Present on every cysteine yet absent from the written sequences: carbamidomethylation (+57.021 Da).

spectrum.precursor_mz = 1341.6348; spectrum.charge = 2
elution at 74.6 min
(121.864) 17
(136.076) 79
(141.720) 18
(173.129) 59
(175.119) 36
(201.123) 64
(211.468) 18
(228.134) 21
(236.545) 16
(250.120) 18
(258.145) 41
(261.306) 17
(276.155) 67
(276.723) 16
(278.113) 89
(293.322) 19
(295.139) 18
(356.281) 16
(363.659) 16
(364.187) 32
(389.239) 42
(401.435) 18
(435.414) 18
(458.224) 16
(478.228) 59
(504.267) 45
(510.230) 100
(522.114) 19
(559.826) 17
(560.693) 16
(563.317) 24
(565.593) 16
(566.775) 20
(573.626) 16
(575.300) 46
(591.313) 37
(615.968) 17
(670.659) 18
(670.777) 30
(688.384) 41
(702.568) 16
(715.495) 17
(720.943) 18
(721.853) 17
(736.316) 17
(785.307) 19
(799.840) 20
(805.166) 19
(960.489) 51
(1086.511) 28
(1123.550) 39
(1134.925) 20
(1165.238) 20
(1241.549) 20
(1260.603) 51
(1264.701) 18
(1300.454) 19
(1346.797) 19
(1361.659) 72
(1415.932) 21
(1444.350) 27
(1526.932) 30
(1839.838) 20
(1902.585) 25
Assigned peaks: {"276.155": "y2 +EK", "389.239": "y3 +I", "504.267": "y4 +D", "575.300": "y5 +A", "688.384": "y6 +L", "960.489": "y9 +GQS", "1123.550": "y10 +Y", "1260.603": "y11 +H", "1361.659": "y12 +T", "201.123": "b2 +SI", "364.187": "b3 +Y", "478.228": "b4 +N", "591.313": "b5 +L", "258.145": "y2-H2O", "173.129": "a2", "563.317": "a5", "228.134": "internal NL", "250.120": "internal YN-CO", "278.113": "internal YN", "136.076": "imm. Y"}
Call: SIYNLNEDEELTHYGQSLADIEK isolated at M+1 [very likely, 90%]
Modified residues: none | Elemental formula: C116H177N29O44 | Monoisotopic mass: 2680.2504 Da | Protein: Nucleolar protein 14 (NOP14, P78316) | Measured neutral mass: 2681.255 Da (M+1 peak) | Order not fixed by the main ion series: S1-I2, N6-L11, G15-S17, E22-K23

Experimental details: The sample was taken from Homo sapiens. The peptides result from digestion with trypsin. Peptides were fragmented with HCD.